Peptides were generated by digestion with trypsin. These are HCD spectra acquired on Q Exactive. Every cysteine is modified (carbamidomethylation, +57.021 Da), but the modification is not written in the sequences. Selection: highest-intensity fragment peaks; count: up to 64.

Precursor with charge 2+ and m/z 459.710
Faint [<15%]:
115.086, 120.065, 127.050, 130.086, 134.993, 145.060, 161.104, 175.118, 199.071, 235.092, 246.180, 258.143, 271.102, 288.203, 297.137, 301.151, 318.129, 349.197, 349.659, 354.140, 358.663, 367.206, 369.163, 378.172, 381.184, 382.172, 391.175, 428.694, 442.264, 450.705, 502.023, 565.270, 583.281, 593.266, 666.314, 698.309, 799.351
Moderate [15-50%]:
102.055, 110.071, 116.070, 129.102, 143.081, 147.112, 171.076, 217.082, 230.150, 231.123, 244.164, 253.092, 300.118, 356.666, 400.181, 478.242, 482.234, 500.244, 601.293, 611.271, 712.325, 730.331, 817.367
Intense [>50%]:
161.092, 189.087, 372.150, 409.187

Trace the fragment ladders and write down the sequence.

The neutral mass calculated from the precursor m/z 459.710 and charge 2+ is 917.405 Da.

Start at 19.018 (water plus a proton) and follow the y series from the C-terminus:
y1 120.065: +101.047 = T
y2 235.092: +115.027 = D
y3 372.150: +137.058 = H
y4 500.244: +128.094 = K
y5 601.293: +101.049 = T
y6 730.331: +129.038 = E
y7 817.367: +87.036 = S
Difference between MH+ and the last y ion: 101.05 = T

b series, reading in from the N-terminus, initial value a proton (1.007):
b2 189.087: +188.080 = maybe G + M, or S + T; order not shown
b3 318.129: +129.042 = E
b(n) 799.351: +481.222 = a gap of unknown composition
Spacing between the final b ion and MH+ minus water: 101.05 = T

Spectrum assigned to TSETKHDT (calc. 917.409 Da).

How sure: 0.99
Identified fragments: {"y1-H2O": 102.055, "imm H": 110.071, "y1": 120.065, "a2": 161.092, "b2-H2O": 171.076, "b2": 189.087, "y2-H2O": 217.082, "internal TK": 230.150, "y2": 235.092, "internal HD": 253.092, "b3-H2O": 300.118, "y5++": 301.151, "b3": 318.129, "internal TKH-H2O": 349.197, "y3-H2O": 354.140, "y6-H2O++": 356.666, "internal TKH": 367.206, "y3": 372.150, "internal KHD": 381.184, "b7-H2O++": 391.175, "b7++": 400.181, "y7++": 409.187, "precursor-H2O++": 450.705, "y4-H2O": 482.234, "y4": 500.244, "y5-H2O": 583.281, "y5": 601.293, "b6-H2O": 666.314, "y6-H2O": 712.325, "y6": 730.331, "b7": 799.351, "y7": 817.367}